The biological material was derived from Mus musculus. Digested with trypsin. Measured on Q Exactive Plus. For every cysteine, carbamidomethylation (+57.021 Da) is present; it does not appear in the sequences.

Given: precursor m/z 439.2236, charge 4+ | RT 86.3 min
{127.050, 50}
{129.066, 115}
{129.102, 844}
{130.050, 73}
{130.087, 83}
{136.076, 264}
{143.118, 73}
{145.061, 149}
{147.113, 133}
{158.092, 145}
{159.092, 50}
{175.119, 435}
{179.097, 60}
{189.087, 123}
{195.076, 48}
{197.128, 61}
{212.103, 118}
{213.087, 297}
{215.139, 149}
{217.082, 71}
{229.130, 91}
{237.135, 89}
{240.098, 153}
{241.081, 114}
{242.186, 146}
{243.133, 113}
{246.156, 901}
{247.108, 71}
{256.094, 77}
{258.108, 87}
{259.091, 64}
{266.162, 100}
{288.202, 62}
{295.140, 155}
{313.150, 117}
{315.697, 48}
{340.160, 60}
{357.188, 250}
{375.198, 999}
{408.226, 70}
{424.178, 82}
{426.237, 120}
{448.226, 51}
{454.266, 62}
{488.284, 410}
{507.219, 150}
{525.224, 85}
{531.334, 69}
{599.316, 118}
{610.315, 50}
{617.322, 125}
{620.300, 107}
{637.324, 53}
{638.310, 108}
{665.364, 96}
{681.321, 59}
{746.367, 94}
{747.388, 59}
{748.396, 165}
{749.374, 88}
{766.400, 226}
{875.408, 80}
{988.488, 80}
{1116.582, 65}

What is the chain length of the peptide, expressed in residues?
A total of 15 residues.

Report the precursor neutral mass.
1752.865 Da, which is the difference m/z − 1.00728 multiplied by 4.

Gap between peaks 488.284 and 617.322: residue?
The two peaks differ by 129.038; this matches glutamate (E), residue mass 129.043.

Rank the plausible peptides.
GSEQVHKLEEELEAR
Confidence in the match: near certain, 99%

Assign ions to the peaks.
127.050 b2-H2O; 145.061 b2; 158.092 y1-NH3; 175.119 y1; 179.097 y3-H2O++; 189.087 internal SE-CO; 215.139 internal LE-CO; 217.082 internal SE; 229.130 y2-NH3; 237.135 internal VH; 240.098 internal EQ-H2O; 241.081 internal EE-H2O; 242.186 internal KL; 243.133 internal LE; 246.156 y2; 256.094 b3-H2O; 258.108 internal EQ; 259.091 internal EE; 266.162 internal HK; 357.188 y3-H2O; 375.198 y3; 488.284 y4; 599.316 y5-H2O; 617.322 y5; 746.367 y6; 875.408 y7; 988.488 y8; 1116.582 y9